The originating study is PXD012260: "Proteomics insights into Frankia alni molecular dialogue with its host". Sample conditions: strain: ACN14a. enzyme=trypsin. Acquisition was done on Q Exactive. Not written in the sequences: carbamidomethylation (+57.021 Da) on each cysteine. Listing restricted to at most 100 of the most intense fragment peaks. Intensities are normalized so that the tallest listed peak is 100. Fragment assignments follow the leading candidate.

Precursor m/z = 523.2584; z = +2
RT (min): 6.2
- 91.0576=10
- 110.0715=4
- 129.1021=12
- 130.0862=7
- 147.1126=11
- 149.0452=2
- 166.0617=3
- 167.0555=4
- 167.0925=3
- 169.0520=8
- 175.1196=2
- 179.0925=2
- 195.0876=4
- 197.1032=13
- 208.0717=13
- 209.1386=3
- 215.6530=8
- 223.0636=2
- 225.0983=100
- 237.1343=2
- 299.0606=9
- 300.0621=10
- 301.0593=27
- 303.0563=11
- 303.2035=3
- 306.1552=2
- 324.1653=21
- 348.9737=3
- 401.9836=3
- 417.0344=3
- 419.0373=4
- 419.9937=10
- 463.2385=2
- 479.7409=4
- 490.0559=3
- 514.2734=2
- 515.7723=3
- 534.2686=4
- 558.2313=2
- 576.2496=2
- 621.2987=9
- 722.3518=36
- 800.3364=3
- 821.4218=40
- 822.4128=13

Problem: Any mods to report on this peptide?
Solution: Negative.

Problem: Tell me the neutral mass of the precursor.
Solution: A neutral mass of 1044.502 Da follows from (m/z − 1.00728) × 2.

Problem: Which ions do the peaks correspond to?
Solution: y1 +K (147.1126), y3 +GV (303.2035), y4 +C (463.2385), y5 +A (534.2686), y6 +S (621.2987), y7 +T (722.3518), y8 +V (821.4218), y9++ +H (479.7409), b2 +SH (225.0983), b3 +V (324.1653), b8 (800.3364), y1-H2O (129.1021), y1-NH3 (130.0862), b3-H2O (306.1552), a2 (197.1032), internal-HV-CO (209.1386), internal-HV (237.1343), immonium H (110.0715)

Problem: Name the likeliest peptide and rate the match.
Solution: SHVTSACGVK
ID confidence: 0.99

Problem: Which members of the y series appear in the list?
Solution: y1, y3, y4, y5, y6, y7, y8 and y9.